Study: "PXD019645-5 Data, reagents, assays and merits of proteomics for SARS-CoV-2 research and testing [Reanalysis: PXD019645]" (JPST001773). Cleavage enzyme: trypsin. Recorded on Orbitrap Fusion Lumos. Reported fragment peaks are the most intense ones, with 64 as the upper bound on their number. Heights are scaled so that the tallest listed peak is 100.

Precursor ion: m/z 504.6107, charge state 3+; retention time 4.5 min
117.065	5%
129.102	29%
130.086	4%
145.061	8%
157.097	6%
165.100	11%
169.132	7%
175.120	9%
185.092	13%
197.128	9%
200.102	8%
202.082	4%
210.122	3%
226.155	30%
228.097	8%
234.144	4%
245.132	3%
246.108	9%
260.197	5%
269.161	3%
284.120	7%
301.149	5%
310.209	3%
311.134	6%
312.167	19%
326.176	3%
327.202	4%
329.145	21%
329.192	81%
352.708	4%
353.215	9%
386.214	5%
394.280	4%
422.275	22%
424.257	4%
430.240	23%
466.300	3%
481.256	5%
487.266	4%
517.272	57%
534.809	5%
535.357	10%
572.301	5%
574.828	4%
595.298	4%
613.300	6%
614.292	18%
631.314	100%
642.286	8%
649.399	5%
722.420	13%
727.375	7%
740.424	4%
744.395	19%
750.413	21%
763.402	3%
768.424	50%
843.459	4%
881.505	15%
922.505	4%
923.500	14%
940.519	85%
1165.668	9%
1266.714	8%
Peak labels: 175.120 y1 +R, 329.192 y3 +PG, 165.100 y3++, 430.240 y4 +T, 517.272 y5 +S, 631.314 y6 +N, 744.395 y7 +I, 843.459 y8 +V, 940.519 y9 +P, 534.809 y10++ +K, 1165.668 y11 +P, 1266.714 y12 +T, 145.061 b2 +SG, 246.108 b3 +T, 572.301 b6 +TPK, 768.424 b8 +PV, 881.505 b9 +I, 312.167 y3-NH3, 613.300 y6-H2O, 614.292 y6-NH3, 727.375 y7-NH3, 922.505 y9-H2O, 923.500 y9-NH3, 574.828 y11-NH3++, 228.097 b3-H2O, 329.145 b4-H2O, 326.176 b7-H2O++, 750.413 b8-H2O, 117.065 a2, 740.424 a8, 169.132 int. PV-CO, 197.128 int. PV, 202.082 int. NS, 226.155 int. PK, 310.209 int. PVI, 327.202 int. TPK, 422.275 int. PKPV, 424.257 int. TPKP, 535.357 int. PKPVI, 649.399 int. PKPVIN
Likeliest peptide: SGTTPKPVINSTPGR [secure, 99%]
PTMs: none
Formula: C64H110N20O22
Theoretical neutral mass: 1510.8104 Da
Error: -0.1 ppm
Matched intensity: 82%
Cleavages seen: 12 of 14
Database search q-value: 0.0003
Order taken from the database: S1-G2, P13-G14